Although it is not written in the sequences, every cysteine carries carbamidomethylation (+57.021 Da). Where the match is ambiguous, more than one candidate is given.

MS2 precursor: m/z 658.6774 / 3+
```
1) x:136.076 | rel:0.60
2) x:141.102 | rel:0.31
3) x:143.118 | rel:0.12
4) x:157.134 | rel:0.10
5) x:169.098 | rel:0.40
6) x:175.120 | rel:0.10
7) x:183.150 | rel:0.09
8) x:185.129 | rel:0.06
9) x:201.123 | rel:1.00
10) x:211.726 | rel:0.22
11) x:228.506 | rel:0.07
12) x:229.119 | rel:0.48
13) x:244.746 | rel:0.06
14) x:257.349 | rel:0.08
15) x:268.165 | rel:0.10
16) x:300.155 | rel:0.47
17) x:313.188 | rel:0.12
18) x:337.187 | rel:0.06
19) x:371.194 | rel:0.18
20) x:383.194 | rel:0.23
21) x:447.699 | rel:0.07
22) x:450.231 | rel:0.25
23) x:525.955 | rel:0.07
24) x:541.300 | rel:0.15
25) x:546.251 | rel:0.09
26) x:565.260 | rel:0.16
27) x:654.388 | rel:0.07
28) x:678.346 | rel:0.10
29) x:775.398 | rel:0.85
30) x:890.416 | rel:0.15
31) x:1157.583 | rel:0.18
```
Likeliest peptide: DIAALGIYPAVDPLDSTSR
Probability: 99%
Other candidates: none in contention
Modified residues: none; Matched intensity: 87%; Bonds covered: 12 of 18; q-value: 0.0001; Precursor neutral mass: 1973.010 Da; Residues whose order the peaks leave open: D1-I2, L5-G6, P9-V11, S16-S18
Peak labels: 175.120: y1 +R | 450.231: y4 +STS | 565.260: y5 +D | 678.346: y6 +L | 775.398: y7 +P | 890.416: y8 +D | 1157.583: y11 +PAV | 229.119: b2 +DI | 300.155: b3 +A | 371.194: b4 +A | 541.300: b6 +LG | 654.388: b7 +I | 201.123: a2 | 141.102: PA-CO internal | 157.134: IA-CO internal | 169.098: PA internal | 185.129: IA internal | 268.165: PAV internal | 313.188: AALG internal | 383.194: PAVD internal | 136.076: immonium Y

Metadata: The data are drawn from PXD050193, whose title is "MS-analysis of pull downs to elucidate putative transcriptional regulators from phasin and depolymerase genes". Source organism: Cupriavidus necator H16. Enzymatic digestion was performed using trypsin. The data come from Q Exactive HF. Fragments with a clear isotope pattern were recalculated as singly charged ions.